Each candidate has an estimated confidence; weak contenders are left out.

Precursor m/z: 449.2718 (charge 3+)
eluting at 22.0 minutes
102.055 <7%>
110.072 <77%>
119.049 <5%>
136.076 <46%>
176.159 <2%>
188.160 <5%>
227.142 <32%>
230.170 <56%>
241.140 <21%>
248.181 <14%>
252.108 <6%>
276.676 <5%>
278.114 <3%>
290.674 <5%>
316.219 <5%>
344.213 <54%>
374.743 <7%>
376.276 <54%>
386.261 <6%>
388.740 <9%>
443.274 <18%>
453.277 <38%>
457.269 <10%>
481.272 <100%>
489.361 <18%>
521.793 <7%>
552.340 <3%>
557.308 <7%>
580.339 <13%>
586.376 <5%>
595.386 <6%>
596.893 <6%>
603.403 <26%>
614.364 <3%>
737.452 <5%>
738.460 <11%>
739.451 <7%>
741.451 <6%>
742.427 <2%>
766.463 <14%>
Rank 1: (+229.16)-NHVYNIK(+229.16)
Estimated probability: 99%
Alternatives: -
Explained intensity: 74%
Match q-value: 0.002
From protein: Tenascin (TNC, P24821)
Protein positions: 51-57
Taxon: Homo sapiens
Observed mass: 1344.794 Da
Order taken from the database: none
Fragment assignments: 110.072: imm. H, 136.076: imm. Y, 230.170: intact tag, 241.140: b2^2, 278.114: YN internal, 290.674: b3^2, 316.219: a1, 344.213: b1, 376.276: y1, 453.277: a2, 481.272: b2, 489.361: y2, 580.339: b3, 586.376: y3-17, 603.403: y3, 766.463: y4

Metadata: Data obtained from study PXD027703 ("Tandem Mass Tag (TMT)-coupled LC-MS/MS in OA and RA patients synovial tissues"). The sample was sourced from Homo sapiens. Sample details: run type: fraction series; material: synovial tissue; mixed groups: rheumatoid arthritis pools and osteoarthritis pools; extract: high pH reversed-phase peptide fraction. The protease used was trypsin. Spectra from Q Exactive, fragmentation method HCD.